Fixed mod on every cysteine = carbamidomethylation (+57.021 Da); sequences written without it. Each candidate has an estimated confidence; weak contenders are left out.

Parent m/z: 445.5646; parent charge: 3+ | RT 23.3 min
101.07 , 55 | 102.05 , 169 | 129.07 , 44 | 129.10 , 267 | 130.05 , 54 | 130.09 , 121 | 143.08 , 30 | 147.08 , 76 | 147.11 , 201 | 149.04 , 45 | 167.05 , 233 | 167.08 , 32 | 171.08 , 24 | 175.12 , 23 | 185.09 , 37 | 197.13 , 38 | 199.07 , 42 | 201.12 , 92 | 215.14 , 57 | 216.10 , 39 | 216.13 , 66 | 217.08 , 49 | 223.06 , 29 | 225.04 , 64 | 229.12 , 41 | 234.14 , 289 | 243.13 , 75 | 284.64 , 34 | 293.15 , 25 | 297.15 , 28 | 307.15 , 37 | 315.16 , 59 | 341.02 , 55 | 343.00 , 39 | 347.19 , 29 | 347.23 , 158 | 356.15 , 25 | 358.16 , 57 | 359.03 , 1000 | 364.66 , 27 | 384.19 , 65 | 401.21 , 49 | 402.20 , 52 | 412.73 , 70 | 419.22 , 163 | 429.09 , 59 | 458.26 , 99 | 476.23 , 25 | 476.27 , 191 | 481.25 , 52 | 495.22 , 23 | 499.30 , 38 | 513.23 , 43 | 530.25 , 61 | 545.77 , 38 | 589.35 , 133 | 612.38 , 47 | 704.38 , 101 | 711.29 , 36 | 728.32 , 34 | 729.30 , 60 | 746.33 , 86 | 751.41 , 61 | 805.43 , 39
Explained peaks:
147.11 y_1
234.14 y_2
347.23 y_3
476.27 y_4
589.35 y_5
704.38 y_6
805.43 y_7
315.16 b_3
402.20 b_4
530.25 b_5
746.33 b_7
129.10 y_1-H2O
130.09 y_1-NH3
216.13 y_2-H2O
458.26 y_4-H2O
297.15 b_3-H2O
384.19 b_4-H2O
513.23 b_5-NH3
307.15 b_6-H2O 2+
728.32 b_7-H2O
729.30 b_7-NH3
364.66 b_7-H2O 2+
358.16 internal DIE
101.07 imm Q
102.05 imm E
Hits:
#1 KGESQTDIEISK [secure]
Formula: C55H95N15O23
Calculated mass: 1333.6725 Da
Precursor mass error: -0.4 ppm
Cleavages seen: 9 of 11
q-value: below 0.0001
Protein: T-complex protein 1 subunit gamma (CCT3, A0A671URF2)
Protein positions: 248-259
Observed mass: 1333.672 Da
Order not fixed by the main ion series: K1-E3

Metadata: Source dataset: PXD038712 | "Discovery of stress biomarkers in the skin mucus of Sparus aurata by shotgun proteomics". The sample was taken from Sparus aurata. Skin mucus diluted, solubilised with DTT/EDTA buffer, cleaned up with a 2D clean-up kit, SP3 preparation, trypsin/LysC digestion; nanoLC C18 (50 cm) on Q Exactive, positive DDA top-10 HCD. Experimental condition: material: skin mucus; treatment: hypoxia. The enzyme used for digestion was trypsin. Measurements were performed with Q Exactive as the instrument.